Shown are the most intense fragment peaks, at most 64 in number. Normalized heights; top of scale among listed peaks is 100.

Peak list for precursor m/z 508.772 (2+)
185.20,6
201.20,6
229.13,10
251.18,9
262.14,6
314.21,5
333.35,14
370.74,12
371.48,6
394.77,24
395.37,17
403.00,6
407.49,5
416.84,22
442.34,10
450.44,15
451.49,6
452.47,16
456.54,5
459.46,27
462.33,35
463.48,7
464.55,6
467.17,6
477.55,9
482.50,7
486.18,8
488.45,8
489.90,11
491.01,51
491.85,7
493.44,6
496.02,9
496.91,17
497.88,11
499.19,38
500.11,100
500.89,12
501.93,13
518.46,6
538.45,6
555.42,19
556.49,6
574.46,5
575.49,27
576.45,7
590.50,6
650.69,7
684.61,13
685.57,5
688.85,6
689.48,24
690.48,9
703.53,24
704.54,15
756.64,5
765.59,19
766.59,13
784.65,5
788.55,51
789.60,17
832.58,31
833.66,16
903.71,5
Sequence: LAEQLEASR
Confidence: 0.99
Not ruled out: none close
Modifications: none | Elemental formula: C42H73N13O16 | Share of listed intensity explained: 39% | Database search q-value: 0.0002 | Observed mass: 1015.529 Da | Residues whose order the peaks leave open: A7-R9
Ion assignments: 185.20 is b2+, 314.21 is b3+, 333.35 is y3+, 416.84 is y7++, 442.34 is b4+, 452.47 is y8++, 462.33 is y4+, 463.48 is y4+ iso1, 500.11 is precursor-H2O++, 538.45 is b5-NH3+, 555.42 is b5+, 556.49 is b5+ iso1, 575.49 is y5+, 576.45 is y5+ iso1, 684.61 is b6+, 703.53 is y6+, 832.58 is y7+, 833.66 is y7+ iso1, 903.71 is y8+

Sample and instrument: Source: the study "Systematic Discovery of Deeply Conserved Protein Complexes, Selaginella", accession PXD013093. This one is from Selaginella moellendorffii. The sample: run type: fraction series; material: green tissue; extract: native protein extract, size exclusion chromatography; fraction: SEC fraction 03. Digestion was done with trypsin. Instrument for these spectra: Orbitrap Fusion Lumos. Expect fragment mass errors of up to 0.5 m/z.